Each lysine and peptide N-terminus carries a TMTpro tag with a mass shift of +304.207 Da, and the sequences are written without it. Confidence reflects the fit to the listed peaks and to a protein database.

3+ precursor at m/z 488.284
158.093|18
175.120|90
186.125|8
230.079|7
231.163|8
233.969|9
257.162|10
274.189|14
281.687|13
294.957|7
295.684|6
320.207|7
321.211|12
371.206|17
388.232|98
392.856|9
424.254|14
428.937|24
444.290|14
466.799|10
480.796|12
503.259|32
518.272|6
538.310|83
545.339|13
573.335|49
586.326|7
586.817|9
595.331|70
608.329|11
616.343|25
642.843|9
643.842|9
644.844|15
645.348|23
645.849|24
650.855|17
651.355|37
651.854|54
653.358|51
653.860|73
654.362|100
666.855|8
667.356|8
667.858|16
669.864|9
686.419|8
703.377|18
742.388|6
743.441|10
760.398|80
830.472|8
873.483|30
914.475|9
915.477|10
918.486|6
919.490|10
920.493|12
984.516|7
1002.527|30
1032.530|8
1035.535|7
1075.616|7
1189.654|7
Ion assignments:
175.12  y(1)
274.19  y(2)
388.23  y(3)
503.26  y(4)
616.34  y(5)
703.38  y(6)
760.40  y(7)
873.48  y(8)
1002.53  y(9)
231.16  b(1)^2
295.68  b(2)^2
424.25  b(5)^2
480.80  b(6)^2
1075.62  b(7)
538.31  b(7)^2
1189.65  b(8)
595.33  b(8)^2
158.09  y(1)-17
257.16  y(2)-17
371.21  y(3)-17
742.39  y(7)-18
984.52  y(9)-18
573.34  b(2)-17
686.42  b(3)-17
743.44  b(4)-17
830.47  b(5)-17
586.33  b(8)-18^2
586.82  b(8)-17^2
230.08  internal DN
Best match: RELGSLDNVR
Conf.: 99%
Modified residues: only the fixed ones
Theoretical neutral mass: 1461.8224 Da
Protein match: Biliverdin reductase A (Blvra, Q9CY64)
Protein's organism: Mus musculus
Precursor neutral mass: 1461.830 Da

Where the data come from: The origin of the sample is Mus musculus. Sample conditions: run type: fraction series; material: hippocampus; fraction: 34. Digestion protease: trypsin. Precursors were fragmented using HCD; instrument: Orbitrap Exploris 480.